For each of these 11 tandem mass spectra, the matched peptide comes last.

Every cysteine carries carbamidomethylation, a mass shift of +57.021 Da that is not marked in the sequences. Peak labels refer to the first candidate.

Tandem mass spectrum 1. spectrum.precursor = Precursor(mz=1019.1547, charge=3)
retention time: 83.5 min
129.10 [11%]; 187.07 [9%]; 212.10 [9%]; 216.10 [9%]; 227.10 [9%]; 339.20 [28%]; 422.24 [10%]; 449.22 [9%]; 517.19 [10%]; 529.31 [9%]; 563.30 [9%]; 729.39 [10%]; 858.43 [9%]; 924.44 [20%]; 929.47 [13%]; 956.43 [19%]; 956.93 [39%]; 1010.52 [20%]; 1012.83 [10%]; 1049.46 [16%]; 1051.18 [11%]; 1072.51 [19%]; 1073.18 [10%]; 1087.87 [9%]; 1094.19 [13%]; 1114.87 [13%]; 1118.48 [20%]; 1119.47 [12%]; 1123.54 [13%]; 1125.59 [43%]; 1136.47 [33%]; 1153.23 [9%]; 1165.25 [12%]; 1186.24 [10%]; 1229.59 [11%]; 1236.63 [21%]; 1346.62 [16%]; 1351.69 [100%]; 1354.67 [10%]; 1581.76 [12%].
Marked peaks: 729.39: y_6, 858.43: y_7, 929.47: y_8, 1125.59: y_10, 563.30: y_10 2+, 1351.69: y_12, 1581.76: y_14, 187.07: b_2, 517.19: b_5, 1049.46: b_9, 1136.47: b_10, 1346.62: b_12, 1010.52: y_9-H2O, 1236.63: y_11-H2O, 1118.48: b_10-H2O, 1119.47: b_10-NH3, 956.93: b_17-H2O 2+, 227.10: internal EP, 339.20: internal PLQ
ID: DAENSKQEFSPLQTEPEPVAETRNELP
How sure: good, 90%
Modifications: none
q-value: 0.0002
Neutral mass: 3054.442 Da

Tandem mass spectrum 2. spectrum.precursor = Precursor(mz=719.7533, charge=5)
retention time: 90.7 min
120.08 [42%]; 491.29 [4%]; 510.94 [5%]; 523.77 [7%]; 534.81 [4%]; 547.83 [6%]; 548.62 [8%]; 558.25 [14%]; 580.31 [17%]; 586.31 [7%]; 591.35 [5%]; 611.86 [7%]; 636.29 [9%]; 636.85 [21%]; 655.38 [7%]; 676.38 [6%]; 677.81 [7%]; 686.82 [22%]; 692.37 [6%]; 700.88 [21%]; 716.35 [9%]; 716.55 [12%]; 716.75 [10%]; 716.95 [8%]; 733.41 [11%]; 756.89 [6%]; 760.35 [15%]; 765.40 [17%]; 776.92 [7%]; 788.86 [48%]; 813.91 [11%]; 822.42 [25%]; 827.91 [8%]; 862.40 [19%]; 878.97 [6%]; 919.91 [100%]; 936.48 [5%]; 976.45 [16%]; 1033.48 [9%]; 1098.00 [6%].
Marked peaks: 523.77: y_9 2+, 580.31: y_10 2+, 636.85: y_11 2+, 700.88: y_12 2+, 765.40: y_13 2+, 822.42: y_14 2+, 548.62: y_14 3+, 878.97: y_15 2+, 586.31: y_15 3+, 936.48: y_16 2+, 558.25: b_10 2+, 636.29: b_12 2+, 686.82: b_13 2+, 760.35: b_14 2+, 788.86: b_15 2+, 862.40: b_16 2+, 919.91: b_17 2+, 976.45: b_18 2+, 1033.48: b_19 2+, 1098.00: b_20 2+, 692.37: y_12-NH3 2+, 756.89: y_13-NH3 2+, 813.91: y_14-NH3 2+, 677.81: b_13-H2O 2+, 716.35: parent-NH3 5+, 120.08: immonium F, 716.55: parent-NH3 5+ isotope, 716.75: parent-NH3 5+ 2nd isotope, 716.95: parent-NH3 5+ 3rd isotope
ID: DSAARPRDMDGVTFGFDINEQLLSSGARRPRC
How sure: good, 90%
Modifications: only the fixed ones
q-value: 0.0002
Neutral mass: 3593.730 Da

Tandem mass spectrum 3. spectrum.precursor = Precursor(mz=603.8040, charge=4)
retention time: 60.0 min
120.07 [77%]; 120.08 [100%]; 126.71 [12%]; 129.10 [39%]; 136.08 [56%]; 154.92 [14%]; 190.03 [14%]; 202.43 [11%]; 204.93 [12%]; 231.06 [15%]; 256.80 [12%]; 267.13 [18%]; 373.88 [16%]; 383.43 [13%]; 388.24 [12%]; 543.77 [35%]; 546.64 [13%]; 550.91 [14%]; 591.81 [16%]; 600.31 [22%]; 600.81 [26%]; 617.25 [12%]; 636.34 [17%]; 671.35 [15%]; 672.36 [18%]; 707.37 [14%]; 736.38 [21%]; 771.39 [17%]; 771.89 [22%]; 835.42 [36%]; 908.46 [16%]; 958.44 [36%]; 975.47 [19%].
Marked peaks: 120.07: y_1, 267.13: y_2, 231.06: b_2, 958.44: b_8, 543.77: b_9 2+, 600.31: b_10 2+, 671.35: b_12 2+, 771.39: b_14 2+, 835.42: b_15 2+, 120.08: immonium F, 136.08: immonium Y, 600.81: b_10 2+ isotope, 771.89: b_14 2+ isotope
ID: DDYALRSHKLAAEAQQKGYFT
How sure: good, 90%
Modifications: none
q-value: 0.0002
Neutral mass: 2411.187 Da

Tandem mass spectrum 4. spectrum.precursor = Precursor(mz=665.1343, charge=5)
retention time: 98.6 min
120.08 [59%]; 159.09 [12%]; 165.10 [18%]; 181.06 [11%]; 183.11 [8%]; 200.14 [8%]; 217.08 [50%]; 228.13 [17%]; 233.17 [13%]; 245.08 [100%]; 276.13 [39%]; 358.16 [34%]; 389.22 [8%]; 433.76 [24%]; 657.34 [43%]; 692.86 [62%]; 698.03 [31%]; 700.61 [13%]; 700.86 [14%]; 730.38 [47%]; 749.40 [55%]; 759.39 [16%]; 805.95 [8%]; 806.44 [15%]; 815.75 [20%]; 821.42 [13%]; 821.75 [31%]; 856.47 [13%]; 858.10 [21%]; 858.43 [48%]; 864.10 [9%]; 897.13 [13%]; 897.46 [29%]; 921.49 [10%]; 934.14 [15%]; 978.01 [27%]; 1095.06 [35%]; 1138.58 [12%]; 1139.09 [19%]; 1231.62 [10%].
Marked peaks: 433.76: y_6 2+, 657.34: y_11 2+, 692.86: y_12 2+, 749.40: y_13 2+, 805.95: y_14 2+, 856.47: y_15 2+, 978.01: y_17 2+, 698.03: y_18 3+, 1095.06: y_19 2+, 730.38: y_19 3+, 1138.58: y_20 2+, 759.39: y_20 3+, 1231.62: y_21 2+, 821.42: y_21 3+, 864.10: y_22 3+, 897.13: y_23 3+, 245.08: b_2, 358.16: b_3, 217.08: a_2, 200.14: internal QV-CO, 228.13: internal QV, 276.13: internal FQ, 389.22: internal IFQ, 120.08: immonium F, 159.09: immonium W, 806.44: y_14 2+ isotope, 821.75: y_21 3+ isotope, 897.46: y_23 3+ isotope, 1139.09: y_20 2+ isotope
ID: DEIFQVQWSPHNETILASSGTDRRLHVW
How sure: firm, 99%
Modifications: none
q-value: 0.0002
Neutral mass: 3320.635 Da

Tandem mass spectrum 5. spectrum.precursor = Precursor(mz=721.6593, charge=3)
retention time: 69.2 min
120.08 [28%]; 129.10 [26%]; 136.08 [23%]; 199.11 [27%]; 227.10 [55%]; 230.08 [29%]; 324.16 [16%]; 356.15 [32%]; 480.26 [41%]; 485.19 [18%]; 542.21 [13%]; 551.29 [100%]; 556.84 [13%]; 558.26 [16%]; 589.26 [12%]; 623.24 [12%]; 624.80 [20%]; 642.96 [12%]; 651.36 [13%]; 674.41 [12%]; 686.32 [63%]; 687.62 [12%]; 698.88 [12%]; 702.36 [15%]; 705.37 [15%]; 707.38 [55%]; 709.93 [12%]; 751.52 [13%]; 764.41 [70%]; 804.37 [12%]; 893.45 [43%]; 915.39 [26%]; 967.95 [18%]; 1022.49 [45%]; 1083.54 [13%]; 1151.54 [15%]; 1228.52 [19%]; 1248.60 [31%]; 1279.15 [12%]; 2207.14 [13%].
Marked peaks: 480.26: y_4, 551.29: y_5, 707.38: y_7, 764.41: y_8, 893.45: y_9, 1022.49: y_10, 1151.54: y_11, 1248.60: y_12, 624.80: y_12 2+, 230.08: b_2, 915.39: b_8, 199.11: internal PE-CO, 227.10: internal PE, 324.16: internal PPE, 356.15: internal PEE, 485.19: internal PEEE, 542.21: internal PEEEG, 558.26: internal PPESF, 589.26: internal PESFQ, 686.32: internal PPESFQ, 120.08: immonium F, 136.08: immonium Y
ID: DNPPESFQPEEEGGVAARYA
How sure: good, 90%
Modifications: none
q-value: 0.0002
Neutral mass: 2161.956 Da

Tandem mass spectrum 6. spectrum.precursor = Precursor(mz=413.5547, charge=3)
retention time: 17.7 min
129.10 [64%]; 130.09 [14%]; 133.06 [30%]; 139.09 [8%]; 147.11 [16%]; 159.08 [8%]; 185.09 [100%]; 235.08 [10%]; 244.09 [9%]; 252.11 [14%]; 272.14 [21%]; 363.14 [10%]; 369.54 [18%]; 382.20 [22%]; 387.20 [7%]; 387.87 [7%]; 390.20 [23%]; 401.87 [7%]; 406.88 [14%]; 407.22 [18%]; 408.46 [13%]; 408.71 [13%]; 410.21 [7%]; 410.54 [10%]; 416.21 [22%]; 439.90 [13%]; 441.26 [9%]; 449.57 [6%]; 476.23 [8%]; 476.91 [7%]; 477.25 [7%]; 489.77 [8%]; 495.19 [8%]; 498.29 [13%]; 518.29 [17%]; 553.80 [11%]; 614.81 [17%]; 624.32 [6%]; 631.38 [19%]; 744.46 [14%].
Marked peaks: 147.11: y_1, 390.20: y_3, 518.29: y_4, 631.38: y_5, 744.46: y_6, 441.26: y_7 2+, 498.29: y_8 2+, 244.09: b_2, 495.19: b_4, 129.10: y_1-H2O, 130.09: y_1-NH3, 489.77: y_8-NH3 2+, 553.80: y_9-NH3 2+
ID: DQNHILKNEK
How sure: firm, 99%
Modifications: none
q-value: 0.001
Neutral mass: 1237.642 Da

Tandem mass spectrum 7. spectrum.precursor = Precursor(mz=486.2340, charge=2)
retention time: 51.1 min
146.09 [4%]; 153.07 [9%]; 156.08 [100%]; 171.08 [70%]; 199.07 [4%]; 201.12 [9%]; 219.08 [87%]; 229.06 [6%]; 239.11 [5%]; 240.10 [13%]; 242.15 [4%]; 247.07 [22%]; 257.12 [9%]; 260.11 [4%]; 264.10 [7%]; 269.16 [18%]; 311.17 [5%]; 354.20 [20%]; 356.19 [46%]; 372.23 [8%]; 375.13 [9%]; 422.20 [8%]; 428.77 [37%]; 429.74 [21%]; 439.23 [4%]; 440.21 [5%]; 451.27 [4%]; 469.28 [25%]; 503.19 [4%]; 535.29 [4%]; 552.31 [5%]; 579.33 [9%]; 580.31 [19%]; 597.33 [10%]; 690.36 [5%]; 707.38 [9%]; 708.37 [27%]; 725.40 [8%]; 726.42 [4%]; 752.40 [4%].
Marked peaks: 156.08: y_1, 269.16: y_2, 356.19: y_3, 469.28: y_4, 597.33: y_5, 725.40: y_6, 247.07: b_2, 375.13: b_3, 503.19: b_4, 451.27: y_4-H2O, 579.33: y_5-H2O, 580.31: y_5-NH3, 707.38: y_6-H2O, 708.37: y_6-NH3, 354.20: y_6-H2O 2+, 229.06: b_2-H2O, 219.08: a_2, 201.12: internal IS, 242.15: internal QI, 257.12: internal QQ, 260.11: internal MQ
ID: DMQQISLH
How sure: firm, 99%
Modifications: none
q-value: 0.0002
Neutral mass: 970.453 Da

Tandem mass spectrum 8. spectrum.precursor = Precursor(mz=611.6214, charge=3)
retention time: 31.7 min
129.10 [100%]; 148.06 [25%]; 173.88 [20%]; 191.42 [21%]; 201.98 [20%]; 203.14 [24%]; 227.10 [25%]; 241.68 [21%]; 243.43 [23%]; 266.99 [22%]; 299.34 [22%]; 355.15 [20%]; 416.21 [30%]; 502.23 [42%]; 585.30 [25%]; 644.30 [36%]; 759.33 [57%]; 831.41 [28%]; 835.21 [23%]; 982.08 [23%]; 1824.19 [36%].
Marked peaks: 148.06: y_1, 831.41: y_7, 416.21: y_7 2+, 644.30: b_6, 759.33: b_7
ID: DERGSVDKDPELSEKE
How sure: good, 90%
Modifications: none
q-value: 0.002
Neutral mass: 1831.842 Da

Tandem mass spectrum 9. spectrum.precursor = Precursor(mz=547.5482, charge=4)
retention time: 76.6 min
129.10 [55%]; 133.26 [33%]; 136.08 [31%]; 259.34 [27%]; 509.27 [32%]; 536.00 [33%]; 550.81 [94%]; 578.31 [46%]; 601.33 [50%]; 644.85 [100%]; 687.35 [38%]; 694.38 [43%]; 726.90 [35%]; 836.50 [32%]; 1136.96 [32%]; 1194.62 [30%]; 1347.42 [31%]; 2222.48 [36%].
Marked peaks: 550.81: y_10 2+, 601.33: y_11 2+, 644.85: y_12 2+, 694.38: y_13 2+, 687.35: b_6, 129.10: y_1-H2O
ID: DCKLLGIVSTPVRANTVSEK
How sure: good, 90%
Modifications: only the fixed ones
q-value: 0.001
Neutral mass: 2186.164 Da

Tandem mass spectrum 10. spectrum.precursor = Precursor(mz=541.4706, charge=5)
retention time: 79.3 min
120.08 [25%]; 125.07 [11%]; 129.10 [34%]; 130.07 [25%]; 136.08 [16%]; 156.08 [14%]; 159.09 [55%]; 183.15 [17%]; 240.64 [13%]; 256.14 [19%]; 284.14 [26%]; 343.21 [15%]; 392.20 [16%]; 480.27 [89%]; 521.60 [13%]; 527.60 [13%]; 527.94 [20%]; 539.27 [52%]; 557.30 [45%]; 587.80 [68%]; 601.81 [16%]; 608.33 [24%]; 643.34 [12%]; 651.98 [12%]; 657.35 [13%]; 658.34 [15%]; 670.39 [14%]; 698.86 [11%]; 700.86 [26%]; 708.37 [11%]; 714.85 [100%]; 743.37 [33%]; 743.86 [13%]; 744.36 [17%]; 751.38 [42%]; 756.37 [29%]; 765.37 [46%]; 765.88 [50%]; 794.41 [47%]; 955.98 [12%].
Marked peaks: 156.08: y_1, 480.27: y_4, 240.64: y_4 2+, 608.33: y_5, 794.41: y_6, 539.27: y_8 2+, 587.80: y_9 2+, 392.20: y_9 3+, 751.38: y_12 2+, 557.30: b_5, 670.39: b_6, 601.81: b_10 2+, 714.85: b_12 2+, 765.37: b_13 2+, 756.37: b_13-H2O 2+, 256.14: internal PW-CO, 284.14: internal PW, 159.09: immonium W, 765.88: b_13 2+ isotope
ID: DTRLALCERSPETPPWWQPARH
How sure: good, 90%
Modifications: only the fixed ones
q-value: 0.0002
Neutral mass: 2702.317 Da

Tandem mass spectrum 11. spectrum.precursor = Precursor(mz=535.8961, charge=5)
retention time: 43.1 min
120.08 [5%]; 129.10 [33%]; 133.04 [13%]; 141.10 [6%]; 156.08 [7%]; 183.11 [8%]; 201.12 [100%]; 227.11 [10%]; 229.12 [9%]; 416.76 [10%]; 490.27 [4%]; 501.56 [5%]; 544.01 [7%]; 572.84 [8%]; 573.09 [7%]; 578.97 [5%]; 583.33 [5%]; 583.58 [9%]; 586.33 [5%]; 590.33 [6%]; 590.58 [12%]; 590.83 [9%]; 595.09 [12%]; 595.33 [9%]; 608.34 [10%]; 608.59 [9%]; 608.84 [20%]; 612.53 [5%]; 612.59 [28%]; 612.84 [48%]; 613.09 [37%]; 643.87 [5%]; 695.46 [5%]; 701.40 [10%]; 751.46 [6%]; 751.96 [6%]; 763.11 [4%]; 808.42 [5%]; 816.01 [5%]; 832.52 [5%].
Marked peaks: 227.11: y_2, 695.46: y_6, 832.52: y_7, 416.76: y_7 2+, 751.46: y_12 2+, 544.01: y_13 3+, 701.40: y_17 3+, 763.11: y_19 3+, 490.27: y_20 5+, 229.12: b_2, 201.12: a_2, 120.08: immonium F, 133.04: immonium C(cam), 751.96: y_12 2+ isotope
ID: DICGKGFMHKKNIWKHKKVLHA
How sure: good, 90%
Modifications: only the fixed ones
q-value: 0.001
Neutral mass: 2674.444 Da

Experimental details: Sample: Trichoplusia ni. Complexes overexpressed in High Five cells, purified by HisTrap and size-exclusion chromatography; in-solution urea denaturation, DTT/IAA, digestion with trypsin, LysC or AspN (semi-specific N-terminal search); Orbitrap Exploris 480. Sample conditions: strain: High Five cells; material: purified recombinant human UBR4/KCMF1/CALM1 complex with copurified insect proteins; extract: HisTrap affinity and size-exclusion purification. Proteolysis was carried out with Asp-N. Setup: Orbitrap Exploris 480, HCD.